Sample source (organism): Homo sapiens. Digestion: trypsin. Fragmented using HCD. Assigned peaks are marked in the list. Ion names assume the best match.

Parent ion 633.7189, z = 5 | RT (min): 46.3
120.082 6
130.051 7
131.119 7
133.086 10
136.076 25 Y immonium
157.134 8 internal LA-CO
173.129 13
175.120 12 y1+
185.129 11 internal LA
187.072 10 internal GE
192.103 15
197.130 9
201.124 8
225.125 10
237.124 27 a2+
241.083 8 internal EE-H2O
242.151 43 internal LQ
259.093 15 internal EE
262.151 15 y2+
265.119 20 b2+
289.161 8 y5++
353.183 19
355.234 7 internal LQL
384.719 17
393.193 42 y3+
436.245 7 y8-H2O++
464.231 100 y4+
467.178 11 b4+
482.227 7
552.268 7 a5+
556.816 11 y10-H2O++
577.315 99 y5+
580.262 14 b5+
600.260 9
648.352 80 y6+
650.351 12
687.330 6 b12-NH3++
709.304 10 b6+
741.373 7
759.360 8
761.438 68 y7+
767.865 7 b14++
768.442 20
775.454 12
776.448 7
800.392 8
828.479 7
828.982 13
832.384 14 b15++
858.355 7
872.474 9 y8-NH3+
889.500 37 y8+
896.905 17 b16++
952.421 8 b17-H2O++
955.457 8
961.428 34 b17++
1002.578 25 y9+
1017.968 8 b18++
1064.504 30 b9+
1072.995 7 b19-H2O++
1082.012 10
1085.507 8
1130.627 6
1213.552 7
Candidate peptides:
1. YTSDLEQARPQTSGEEELQLQLALAMSR: confident, 99%
PTMs: none; Elemental formula: C133H218N38O49S; Theoretical neutral mass: 3163.5456 Da; Precursor mass error: +4.0 ppm; Bonds covered: 19 of 27; From protein: Epsin-3 (EPN3, Q9H201); Species: Homo sapiens; Order taken from the database: Y1-T2, S3-D4, Q7-R9, P10-G14